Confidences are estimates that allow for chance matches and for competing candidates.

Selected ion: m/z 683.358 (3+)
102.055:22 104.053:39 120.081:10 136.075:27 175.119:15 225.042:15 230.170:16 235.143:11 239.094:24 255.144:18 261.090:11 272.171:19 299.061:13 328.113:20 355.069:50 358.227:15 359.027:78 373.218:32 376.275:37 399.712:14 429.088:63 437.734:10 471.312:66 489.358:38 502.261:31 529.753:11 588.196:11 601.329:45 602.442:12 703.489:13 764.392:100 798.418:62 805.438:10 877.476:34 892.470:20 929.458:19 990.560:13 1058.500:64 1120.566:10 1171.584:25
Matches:
1. (tmt)-QIPDDMELIYVETPR: 0.99
Bond coverage: 12 of 14
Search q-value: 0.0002
Residues whose order the peaks leave open: P3-D5
Peak assignments: 102.055 (immonium E), 104.053 (immonium M), 136.075 (immonium Y), 175.119 (y1+), 230.170 (whole tag), 255.144 (y2-NH3+), 261.090 (internal ME), 272.171 (y2+), 328.113 (internal PDD), 358.227 (b1+), 373.218 (y3+), 471.312 (b2+), 502.261 (y4+), 588.196 (internal PDDME), 601.329 (y5+), 764.392 (y6+), 798.418 (b5+), 877.476 (y7+), 929.458 (b6+), 990.560 (y8+), 1058.500 (b7+), 1171.584 (b8+)

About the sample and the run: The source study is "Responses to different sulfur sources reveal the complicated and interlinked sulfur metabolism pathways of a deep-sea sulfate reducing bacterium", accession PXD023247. The sample analysed here came from Oceanidesulfovibrio marinus. Experimental condition: run type: fraction series; strain: CS1; material: cells. The digest was prepared with trypsin. The measurements used Q Exactive Plus as the mass spectrometer and HCD for fragmentation.